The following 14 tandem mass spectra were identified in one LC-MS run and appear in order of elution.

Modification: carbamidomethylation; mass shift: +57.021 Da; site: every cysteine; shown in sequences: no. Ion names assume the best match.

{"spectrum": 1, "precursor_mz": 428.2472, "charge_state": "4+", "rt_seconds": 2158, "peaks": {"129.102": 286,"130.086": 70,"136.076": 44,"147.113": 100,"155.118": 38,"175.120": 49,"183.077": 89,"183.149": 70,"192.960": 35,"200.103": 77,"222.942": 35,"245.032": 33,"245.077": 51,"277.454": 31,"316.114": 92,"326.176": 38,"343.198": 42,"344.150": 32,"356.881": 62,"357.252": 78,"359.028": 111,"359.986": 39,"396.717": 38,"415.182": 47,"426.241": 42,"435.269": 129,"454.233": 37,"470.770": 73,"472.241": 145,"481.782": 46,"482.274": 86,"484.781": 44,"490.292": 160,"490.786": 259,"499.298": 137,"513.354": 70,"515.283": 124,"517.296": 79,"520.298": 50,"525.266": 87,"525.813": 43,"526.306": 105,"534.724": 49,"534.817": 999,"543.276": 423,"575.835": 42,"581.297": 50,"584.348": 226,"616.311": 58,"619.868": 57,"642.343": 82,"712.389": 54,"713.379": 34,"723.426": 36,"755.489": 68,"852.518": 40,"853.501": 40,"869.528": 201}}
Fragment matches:
147.11 y1
357.25 y3
513.35 y4
755.49 y6
869.53 y7
435.27 y7^2+
499.30 y8^2+
534.82 y9^2+
356.88 y9^3+
584.35 y10^2+
619.87 y11^2+
343.20 b3
472.24 b4
543.28 b5
642.34 b6
713.38 b7
129.10 y1-H2O
130.09 y1-NH3
490.79 y8-NH3^2+
526.31 y9-NH3^2+
575.84 y10-NH3^2+
326.18 b3-NH3
454.23 b4-H2O
525.27 b5-H2O
515.28 a5
200.10 int. AQ
245.08 int. DE
316.11 int. DEA
415.18 int. VDEA
Leading candidate: KVDEAVAQNNKRPIK 0.99
Modified residues: none | Share of listed intensity explained: 72% | Bond coverage: 10 of 14 | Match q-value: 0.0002

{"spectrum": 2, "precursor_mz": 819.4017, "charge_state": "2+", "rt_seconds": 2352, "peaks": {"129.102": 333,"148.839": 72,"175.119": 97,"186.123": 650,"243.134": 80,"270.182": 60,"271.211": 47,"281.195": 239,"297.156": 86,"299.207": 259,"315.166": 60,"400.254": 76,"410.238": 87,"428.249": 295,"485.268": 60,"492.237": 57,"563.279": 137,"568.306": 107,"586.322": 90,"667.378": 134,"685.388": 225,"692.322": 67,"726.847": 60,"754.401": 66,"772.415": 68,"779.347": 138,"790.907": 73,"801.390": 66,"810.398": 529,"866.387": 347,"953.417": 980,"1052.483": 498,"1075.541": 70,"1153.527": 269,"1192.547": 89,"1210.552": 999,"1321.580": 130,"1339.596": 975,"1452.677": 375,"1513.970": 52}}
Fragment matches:
175.12 y1
492.24 y4
563.28 y5
692.32 y6
779.35 y7
866.39 y8
953.42 y9
1052.48 y10
1153.53 y11
1210.55 y12
1339.60 y13
1452.68 y14
726.85 y14^2+
790.91 y15^2+
186.12 b2
299.21 b3
428.25 b4
485.27 b5
586.32 b6
685.39 b7
772.42 b8
1075.54 b11
1192.55 y12-H2O
1321.58 y13-H2O
281.20 b3-H2O
410.24 b4-H2O
568.31 b6-H2O
667.38 b7-H2O
754.40 b8-H2O
271.21 a3
400.25 a4
810.40 parent-H2O^2+
243.13 int. IE
Leading candidate: GKIEGTVSSSEASTER 0.99
Modified residues: none | Share of listed intensity explained: 92% | Bond coverage: 13 of 15 | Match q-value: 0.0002

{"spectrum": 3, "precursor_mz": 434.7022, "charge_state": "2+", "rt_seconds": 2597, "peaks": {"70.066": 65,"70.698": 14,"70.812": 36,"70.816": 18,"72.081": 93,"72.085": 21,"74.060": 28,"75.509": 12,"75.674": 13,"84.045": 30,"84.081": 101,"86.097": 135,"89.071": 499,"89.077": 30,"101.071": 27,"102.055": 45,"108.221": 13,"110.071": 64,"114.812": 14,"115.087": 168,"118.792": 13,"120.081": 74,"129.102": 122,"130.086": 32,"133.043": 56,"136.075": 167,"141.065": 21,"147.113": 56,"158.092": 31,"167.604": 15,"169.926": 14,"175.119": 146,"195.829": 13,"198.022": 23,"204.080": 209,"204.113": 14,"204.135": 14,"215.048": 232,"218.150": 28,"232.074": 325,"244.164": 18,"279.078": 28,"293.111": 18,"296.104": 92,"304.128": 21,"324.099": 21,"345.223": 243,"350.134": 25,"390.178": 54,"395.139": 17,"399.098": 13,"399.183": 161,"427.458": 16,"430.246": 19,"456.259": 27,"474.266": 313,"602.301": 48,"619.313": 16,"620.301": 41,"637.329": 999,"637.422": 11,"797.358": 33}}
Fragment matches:
175.12 y1
345.22 y3
474.27 y4
637.33 y5
797.36 y6
399.18 y6^2+
232.07 b2
395.14 b3
158.09 y1-NH3
456.26 y4-H2O
619.31 y5-H2O
620.30 y5-NH3
390.18 y6-H2O^2+
204.08 a2
293.11 int. YE
296.10 int. CY-CO
324.10 int. CY
350.13 int. YEG
84.05 E-H2O immonium
86.10 L/I immonium
102.06 E immonium
133.04 C(cam) immonium
136.08 Y immonium
Leading candidate: ACYEGLR 0.95
Modified residues: only the fixed ones | Share of listed intensity explained: 61% | Bond coverage: 5 of 6 | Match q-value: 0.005

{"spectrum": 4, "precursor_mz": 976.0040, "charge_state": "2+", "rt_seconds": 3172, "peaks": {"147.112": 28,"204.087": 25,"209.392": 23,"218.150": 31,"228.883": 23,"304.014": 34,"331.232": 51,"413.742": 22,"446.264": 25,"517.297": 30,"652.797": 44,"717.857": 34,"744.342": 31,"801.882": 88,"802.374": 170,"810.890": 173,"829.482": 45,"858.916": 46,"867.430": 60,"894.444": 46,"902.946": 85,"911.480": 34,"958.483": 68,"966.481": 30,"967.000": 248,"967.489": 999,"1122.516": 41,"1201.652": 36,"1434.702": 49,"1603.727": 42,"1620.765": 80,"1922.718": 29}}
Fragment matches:
147.11 y1
218.15 y2
331.23 y3
446.26 y4
517.30 y5
829.48 y8
1201.65 y11
1122.52 b10
1434.70 b13
717.86 b13^2+
1620.77 b15
810.89 b15^2+
867.43 b16^2+
902.95 b17^2+
652.80 b12-NH3^2+
1603.73 b15-NH3
801.88 b15-H2O^2+
802.37 b15-NH3^2+
858.92 b16-NH3^2+
894.44 b17-NH3^2+
967.00 parent-H2O^2+
967.49 parent-NH3^2+
Leading candidate: QGLAHQDRTDAQIADIAK 0.90
Modified residues: none | Share of listed intensity explained: 89% | Bond coverage: 7 of 17 | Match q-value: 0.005

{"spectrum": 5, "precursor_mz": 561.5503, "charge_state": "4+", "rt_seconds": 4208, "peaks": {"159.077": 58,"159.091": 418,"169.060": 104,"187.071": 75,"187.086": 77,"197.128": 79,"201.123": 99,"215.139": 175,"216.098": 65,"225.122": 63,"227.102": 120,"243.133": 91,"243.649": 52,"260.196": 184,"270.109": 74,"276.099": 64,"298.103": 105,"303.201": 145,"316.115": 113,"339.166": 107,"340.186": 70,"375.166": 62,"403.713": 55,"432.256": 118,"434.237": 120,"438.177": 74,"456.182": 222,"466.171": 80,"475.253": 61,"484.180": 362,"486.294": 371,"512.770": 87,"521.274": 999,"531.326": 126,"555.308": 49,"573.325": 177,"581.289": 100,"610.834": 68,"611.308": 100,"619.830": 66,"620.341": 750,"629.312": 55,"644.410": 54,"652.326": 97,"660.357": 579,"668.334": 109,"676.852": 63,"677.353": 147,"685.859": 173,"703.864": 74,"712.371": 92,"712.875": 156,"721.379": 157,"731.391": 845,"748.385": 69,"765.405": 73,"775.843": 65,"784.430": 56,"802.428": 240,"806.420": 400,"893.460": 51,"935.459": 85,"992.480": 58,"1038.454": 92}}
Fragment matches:
260.20 y2
486.29 y4
243.65 y4^2+
573.33 y5
660.36 y6
731.39 y7
802.43 y8
243.13 b2
629.31 b5
685.86 b12^2+
721.38 b13^2+
555.31 y5-H2O
225.12 b2-H2O
512.77 b9-H2O^2+
619.83 b11-H2O^2+
676.85 b12-H2O^2+
677.35 b12-NH3^2+
712.37 b13-H2O^2+
748.39 b14-NH3^2+
215.14 a2
159.08 int. AS
169.06 int. EG-H2O
187.07 int. EG
216.10 int. TN
227.10 int. PE
340.19 int. PEL
712.88 b13-H2O^2+ iso1
Leading candidate: ELEKEGKDILTNAAASSPELK 0.90
Modified residues: none | Share of listed intensity explained: 43% | Bond coverage: 9 of 20 | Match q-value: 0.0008

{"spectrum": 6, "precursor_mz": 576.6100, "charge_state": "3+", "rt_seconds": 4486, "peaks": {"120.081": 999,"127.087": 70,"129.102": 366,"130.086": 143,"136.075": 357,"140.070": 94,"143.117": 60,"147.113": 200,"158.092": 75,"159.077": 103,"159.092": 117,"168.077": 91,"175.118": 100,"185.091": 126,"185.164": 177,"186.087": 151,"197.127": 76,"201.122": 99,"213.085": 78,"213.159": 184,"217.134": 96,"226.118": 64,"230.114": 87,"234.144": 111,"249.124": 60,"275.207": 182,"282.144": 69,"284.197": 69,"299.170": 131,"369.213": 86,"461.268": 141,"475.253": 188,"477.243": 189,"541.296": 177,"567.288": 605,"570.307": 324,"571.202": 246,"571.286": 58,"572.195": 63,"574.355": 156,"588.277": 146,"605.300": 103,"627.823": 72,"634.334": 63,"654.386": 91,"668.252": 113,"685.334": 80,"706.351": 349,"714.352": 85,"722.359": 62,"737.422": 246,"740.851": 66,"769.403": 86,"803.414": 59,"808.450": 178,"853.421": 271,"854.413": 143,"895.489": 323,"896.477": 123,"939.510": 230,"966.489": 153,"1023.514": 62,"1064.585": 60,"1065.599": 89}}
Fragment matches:
147.11 y1
275.21 y2
461.27 y4
574.36 y5
737.42 y6
369.21 y6^2+
808.45 y7
895.49 y8
570.31 y10^2+
627.82 y11^2+
685.33 y12^2+
230.11 b2
129.10 y1-H2O
130.09 y1-NH3
740.85 y13-H2O^2+
213.09 b2-NH3
571.20 b5-H2O
668.25 b6-H2O
159.08 int. SA
120.08 F immonium
136.08 Y immonium
Leading candidate: QTEDDPFSAYLADKK 0.99
Modified residues: none | Share of listed intensity explained: 45% | Bond coverage: 11 of 14 | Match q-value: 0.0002
Another precursor seems to contribute: QGLFTQGWSK, charge 2, m/z 576.30; its peaks: b2 186.09, y2 234.14, b3 299.17, y4 477.24, y5 605.30, y6 706.35, y7 853.42

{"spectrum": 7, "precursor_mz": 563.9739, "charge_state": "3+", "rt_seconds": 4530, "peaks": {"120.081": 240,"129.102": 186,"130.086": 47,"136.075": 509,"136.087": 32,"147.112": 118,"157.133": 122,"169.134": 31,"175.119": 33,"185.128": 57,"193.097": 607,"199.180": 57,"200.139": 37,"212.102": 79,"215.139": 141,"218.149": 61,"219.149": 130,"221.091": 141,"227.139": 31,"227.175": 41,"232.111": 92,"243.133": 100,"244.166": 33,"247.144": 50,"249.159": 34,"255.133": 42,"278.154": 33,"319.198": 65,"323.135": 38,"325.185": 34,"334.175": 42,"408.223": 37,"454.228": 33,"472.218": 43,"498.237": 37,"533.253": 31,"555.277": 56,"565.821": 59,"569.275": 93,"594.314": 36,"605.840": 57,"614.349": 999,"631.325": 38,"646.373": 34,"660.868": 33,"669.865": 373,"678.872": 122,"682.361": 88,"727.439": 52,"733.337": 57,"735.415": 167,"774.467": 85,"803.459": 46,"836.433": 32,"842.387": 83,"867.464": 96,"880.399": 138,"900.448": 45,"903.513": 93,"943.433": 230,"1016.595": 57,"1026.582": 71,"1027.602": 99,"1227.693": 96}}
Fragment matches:
147.11 y1
218.15 y2
319.20 y3
646.37 y6
774.47 y7
903.51 y8
1016.60 y9
565.82 y10^2+
1227.69 y11
614.35 y11^2+
678.87 y12^2+
735.42 y13^2+
221.09 b2
334.18 b3
129.10 y1-H2O
130.09 y1-NH3
200.14 y2-H2O
605.84 y11-NH3^2+
669.87 y12-H2O^2+
193.10 a2
212.10 int. PN
215.14 int. IE-CO
243.13 int. IE
325.19 int. PNL
454.23 int. IEPN
136.08 Y immonium
Leading candidate: GYIEPNLEKDLVTAK 0.99
Modified residues: none | Share of listed intensity explained: 63% | Bond coverage: 11 of 14 | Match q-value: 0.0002

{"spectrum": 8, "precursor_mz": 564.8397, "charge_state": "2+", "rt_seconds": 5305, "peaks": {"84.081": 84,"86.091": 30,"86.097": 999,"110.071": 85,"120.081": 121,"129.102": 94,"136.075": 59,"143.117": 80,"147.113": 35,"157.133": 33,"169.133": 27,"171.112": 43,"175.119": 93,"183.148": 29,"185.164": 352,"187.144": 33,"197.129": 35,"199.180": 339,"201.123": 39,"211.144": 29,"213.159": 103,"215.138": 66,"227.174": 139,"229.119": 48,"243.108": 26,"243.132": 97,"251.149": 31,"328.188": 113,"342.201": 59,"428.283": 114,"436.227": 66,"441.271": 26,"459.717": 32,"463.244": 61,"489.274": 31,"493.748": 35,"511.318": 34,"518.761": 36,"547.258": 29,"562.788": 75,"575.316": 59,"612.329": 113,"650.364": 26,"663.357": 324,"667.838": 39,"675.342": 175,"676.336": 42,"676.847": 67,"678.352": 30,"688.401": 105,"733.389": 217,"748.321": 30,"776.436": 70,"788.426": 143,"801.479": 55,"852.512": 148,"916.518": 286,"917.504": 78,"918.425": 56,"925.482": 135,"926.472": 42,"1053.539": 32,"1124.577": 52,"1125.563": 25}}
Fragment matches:
147.11 y1
428.28 y4
575.32 y5
688.40 y6
801.48 y7
916.52 y8
213.16 b2
328.19 b3
441.27 b4
129.10 y1-H2O
201.12 y2-NH3
852.51 y8-CH4SO
185.16 a2
342.20 int. IDL
84.08 K-NH3 immonium
86.10 L/I immonium
Leading candidate: VIDLIM[Oxidation]PIAK 0.99
Modified residues: oxidation on M6 | Share of listed intensity explained: 43% | Bond coverage: 6 of 9 | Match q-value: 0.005

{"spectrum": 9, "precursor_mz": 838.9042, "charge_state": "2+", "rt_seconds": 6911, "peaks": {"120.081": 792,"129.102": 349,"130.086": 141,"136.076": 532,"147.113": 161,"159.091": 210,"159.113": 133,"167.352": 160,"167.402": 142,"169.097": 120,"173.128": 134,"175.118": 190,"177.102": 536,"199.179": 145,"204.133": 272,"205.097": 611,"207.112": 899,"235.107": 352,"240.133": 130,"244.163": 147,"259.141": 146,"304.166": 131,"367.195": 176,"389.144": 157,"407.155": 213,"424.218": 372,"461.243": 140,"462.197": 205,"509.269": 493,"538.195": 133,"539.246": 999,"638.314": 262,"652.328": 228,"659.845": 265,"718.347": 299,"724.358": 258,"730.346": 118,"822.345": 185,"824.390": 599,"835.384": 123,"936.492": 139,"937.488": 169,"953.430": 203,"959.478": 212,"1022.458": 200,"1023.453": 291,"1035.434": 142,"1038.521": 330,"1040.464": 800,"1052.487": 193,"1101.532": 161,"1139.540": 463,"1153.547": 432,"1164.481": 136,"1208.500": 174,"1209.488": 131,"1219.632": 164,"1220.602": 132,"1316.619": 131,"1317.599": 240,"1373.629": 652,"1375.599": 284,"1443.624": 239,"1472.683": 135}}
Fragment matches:
147.11 y1
509.27 y4
638.31 y5
824.39 y6
937.49 y7
1038.52 y8
1153.55 y9
1316.62 y10
1373.63 y11
1472.68 y12
205.10 b2
304.17 b3
129.10 y1-H2O
130.09 y1-NH3
835.38 b8-H2O
177.10 a2
120.08 F immonium
136.08 Y immonium
159.09 W immonium
Leading candidate: GFVGYDTIWESFQK 0.99
Modified residues: none | Share of listed intensity explained: 38% | Bond coverage: 10 of 13 | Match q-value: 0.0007

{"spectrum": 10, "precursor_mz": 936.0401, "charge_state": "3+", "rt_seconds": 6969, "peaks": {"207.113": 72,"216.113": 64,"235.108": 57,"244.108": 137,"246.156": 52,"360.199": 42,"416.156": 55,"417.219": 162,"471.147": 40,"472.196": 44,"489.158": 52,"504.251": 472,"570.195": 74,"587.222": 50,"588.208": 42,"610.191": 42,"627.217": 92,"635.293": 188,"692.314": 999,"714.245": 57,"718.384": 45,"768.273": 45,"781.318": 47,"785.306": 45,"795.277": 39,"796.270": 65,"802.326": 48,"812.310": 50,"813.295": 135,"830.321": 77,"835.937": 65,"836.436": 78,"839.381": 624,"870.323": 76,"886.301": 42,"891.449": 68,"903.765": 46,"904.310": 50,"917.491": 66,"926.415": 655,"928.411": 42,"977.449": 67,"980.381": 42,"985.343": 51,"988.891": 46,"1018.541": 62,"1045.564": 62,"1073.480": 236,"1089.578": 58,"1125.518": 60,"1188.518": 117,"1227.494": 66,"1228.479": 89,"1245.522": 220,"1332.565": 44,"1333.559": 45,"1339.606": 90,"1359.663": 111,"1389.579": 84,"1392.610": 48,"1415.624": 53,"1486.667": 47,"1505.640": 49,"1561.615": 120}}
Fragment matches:
246.16 y2
360.20 y3
417.22 y4
504.25 y5
635.29 y6
692.31 y7
839.38 y8
926.42 y9
1073.48 y10
1188.52 y11
1245.52 y12
1332.57 y13
1389.58 y14
1561.62 y16
781.32 y16^2+
988.89 y20^2+
244.11 b2
472.20 b4
587.22 b5
830.32 b7
980.38 y20-NH3^2+
570.20 b5-NH3
627.22 b6-NH3
812.31 b7-H2O
813.30 b7-NH3
870.32 b8-NH3
985.34 b9-NH3
216.11 a2
802.33 a7
207.11 int. FS-CO
235.11 int. FS
416.16 int. DGWG
1333.56 y13 iso1
Leading candidate: GWNNDGWGDGWGDGSGDFSFGMSGNAR 0.99
Modified residues: none | Share of listed intensity explained: 75% | Bond coverage: 18 of 26 | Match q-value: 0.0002

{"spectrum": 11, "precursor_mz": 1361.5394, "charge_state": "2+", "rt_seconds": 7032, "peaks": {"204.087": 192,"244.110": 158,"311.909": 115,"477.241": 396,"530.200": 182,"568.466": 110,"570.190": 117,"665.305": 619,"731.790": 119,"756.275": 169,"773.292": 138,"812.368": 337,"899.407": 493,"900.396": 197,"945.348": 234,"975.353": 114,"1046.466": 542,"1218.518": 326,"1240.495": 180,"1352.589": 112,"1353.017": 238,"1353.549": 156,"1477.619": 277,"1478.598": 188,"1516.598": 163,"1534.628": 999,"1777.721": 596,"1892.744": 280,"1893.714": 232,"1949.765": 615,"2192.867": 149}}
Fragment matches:
477.24 y5
665.31 y7
812.37 y8
899.41 y9
1046.47 y10
1218.52 y12
1477.62 y15
1534.63 y16
1777.72 y18
1892.74 y19
1949.77 y20
2192.87 y22
244.11 b2
530.20 b5
773.29 b7
945.35 b9
1516.60 y16-H2O
570.19 b6-NH3
756.28 b7-NH3
1353.02 parent-NH3^2+
Leading candidate: GWGNDGWGDGWGDGSGDFSFGMSGSAR 0.99
Modified residues: none | Share of listed intensity explained: 80% | Bond coverage: 13 of 26 | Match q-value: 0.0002

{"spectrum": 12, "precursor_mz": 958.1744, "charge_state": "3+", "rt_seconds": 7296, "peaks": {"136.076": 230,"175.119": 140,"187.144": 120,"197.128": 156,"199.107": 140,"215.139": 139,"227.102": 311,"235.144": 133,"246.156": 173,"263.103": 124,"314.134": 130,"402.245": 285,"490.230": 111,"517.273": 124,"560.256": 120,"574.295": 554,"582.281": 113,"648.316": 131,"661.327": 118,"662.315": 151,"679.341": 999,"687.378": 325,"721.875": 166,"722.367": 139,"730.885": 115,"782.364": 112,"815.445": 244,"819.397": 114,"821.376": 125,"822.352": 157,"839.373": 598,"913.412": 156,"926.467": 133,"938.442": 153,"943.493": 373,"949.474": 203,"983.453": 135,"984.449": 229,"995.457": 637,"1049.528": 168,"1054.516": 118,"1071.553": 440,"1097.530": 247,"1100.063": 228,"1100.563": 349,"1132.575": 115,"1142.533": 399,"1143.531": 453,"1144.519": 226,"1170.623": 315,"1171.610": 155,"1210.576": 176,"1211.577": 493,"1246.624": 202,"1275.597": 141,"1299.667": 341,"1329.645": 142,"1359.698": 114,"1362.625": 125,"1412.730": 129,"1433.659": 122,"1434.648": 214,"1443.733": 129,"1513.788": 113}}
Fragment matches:
175.12 y1
246.16 y2
402.25 y4
517.27 y5
574.30 y6
687.38 y7
815.45 y8
943.49 y9
1071.55 y10
1170.62 y11
1299.67 y12
1412.73 y13
1513.79 y14
1132.58 b10
1246.62 b11
1359.70 b12
730.89 b13^2+
926.47 y9-NH3
1054.52 y10-NH3
1443.73 b13-NH3
721.88 b13-H2O^2+
722.37 b13-NH3^2+
235.14 a2
136.08 Y immonium
Leading candidate: VYEALKIDEANLTLEVQQQLGDGVAR 0.99
Modified residues: none | Share of listed intensity explained: 36% | Bond coverage: 15 of 25 | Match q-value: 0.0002

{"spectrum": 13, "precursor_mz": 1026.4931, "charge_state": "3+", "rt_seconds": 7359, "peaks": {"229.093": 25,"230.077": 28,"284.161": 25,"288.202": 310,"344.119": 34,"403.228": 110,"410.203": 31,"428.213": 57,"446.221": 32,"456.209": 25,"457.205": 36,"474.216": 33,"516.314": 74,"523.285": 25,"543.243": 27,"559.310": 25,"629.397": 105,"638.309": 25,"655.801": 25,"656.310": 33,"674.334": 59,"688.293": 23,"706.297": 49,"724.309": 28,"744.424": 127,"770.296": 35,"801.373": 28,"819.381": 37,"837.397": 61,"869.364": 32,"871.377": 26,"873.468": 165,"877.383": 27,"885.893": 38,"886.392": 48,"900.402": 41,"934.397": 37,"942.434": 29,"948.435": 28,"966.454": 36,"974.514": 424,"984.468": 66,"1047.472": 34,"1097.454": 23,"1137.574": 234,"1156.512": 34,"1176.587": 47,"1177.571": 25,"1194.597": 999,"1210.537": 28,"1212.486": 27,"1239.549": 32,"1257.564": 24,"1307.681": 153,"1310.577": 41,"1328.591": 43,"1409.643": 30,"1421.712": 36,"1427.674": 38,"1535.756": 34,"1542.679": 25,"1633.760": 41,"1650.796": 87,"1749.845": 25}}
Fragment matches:
288.20 y2
403.23 y3
516.31 y4
629.40 y5
744.42 y6
873.47 y7
974.51 y8
1137.57 y9
1194.60 y10
1307.68 y11
1421.71 y12
1535.76 y13
1650.80 y14
1749.85 y15
446.22 b5
559.31 b6
674.33 b7
837.40 b8
984.47 b9
1156.51 b11
1257.56 b12
1328.59 b13
1427.67 b14
1542.68 b15
1176.59 y10-H2O
1177.57 y10-NH3
1633.76 y14-NH3
284.16 b3-H2O
428.21 b5-H2O
819.38 b8-H2O
966.45 b9-H2O
1239.55 b12-H2O
1310.58 b13-H2O
1409.64 b14-H2O
229.09 int. NN
230.08 int. DN
344.12 int. DNN
457.21 int. DNNL
Leading candidate: ISTGSLDYFGDTAVDNNLGYTEDLLDLR 0.99
Modified residues: none | Share of listed intensity explained: 82% | Bond coverage: 21 of 27 | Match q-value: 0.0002

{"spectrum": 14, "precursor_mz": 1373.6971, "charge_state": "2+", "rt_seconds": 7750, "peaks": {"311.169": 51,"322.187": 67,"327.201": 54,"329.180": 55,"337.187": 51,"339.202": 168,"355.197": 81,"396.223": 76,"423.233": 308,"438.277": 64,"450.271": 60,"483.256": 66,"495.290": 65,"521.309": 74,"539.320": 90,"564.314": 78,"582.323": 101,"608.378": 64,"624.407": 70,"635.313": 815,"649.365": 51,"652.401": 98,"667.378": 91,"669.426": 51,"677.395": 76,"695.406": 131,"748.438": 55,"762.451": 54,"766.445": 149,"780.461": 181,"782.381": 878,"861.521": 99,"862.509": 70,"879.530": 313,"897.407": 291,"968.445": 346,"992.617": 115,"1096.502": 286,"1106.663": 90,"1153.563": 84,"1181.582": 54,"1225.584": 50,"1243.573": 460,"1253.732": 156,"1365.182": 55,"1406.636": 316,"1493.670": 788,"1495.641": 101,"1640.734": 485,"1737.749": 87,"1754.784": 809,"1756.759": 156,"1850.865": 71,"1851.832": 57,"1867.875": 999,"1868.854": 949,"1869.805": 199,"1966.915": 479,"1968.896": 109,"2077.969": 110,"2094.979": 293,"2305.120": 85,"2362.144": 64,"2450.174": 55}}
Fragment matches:
322.19 y2
423.23 y3
635.31 y5
782.38 y6
897.41 y7
968.45 y8
1096.50 y9
1243.57 y10
1406.64 y11
1493.67 y12
1640.73 y13
1754.78 y14
1867.88 y15
1966.92 y16
2094.98 y17
2305.12 y19
2362.14 y20
1181.58 y20^2+
539.32 b6
652.40 b7
780.46 b8
879.53 b9
992.62 b10
1106.66 b11
1253.73 b12
1737.75 y14-NH3
2077.97 y17-NH3
521.31 b6-H2O
762.45 b8-H2O
861.52 b9-H2O
862.51 b9-NH3
624.41 a7
1365.18 parent-NH3^2+
327.20 int. VLN
329.18 int. ALSG
339.20 int. PIQ
355.20 int. LSGP
396.22 int. GPIQ
Leading candidate: IALSGPIQVLNFSYFQADFPDTFR 0.99
Modified residues: none | Share of listed intensity explained: 77% | Bond coverage: 18 of 23 | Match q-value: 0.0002

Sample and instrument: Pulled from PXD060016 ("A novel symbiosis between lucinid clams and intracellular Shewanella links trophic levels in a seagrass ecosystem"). Metaproteomic study of gill tissue from the lucinid clam Loripes orbiculatus collected in intertidal seagrass meadows at two sites, characterising the sulfur-oxidizing symbiont and a novel intracellular Shewanella symbiont. Twenty specimens (10 per site) were analysed. The proteins underwent trypsin digestion. Note that the data were acquired on Q Exactive HF with HCD fragmentation.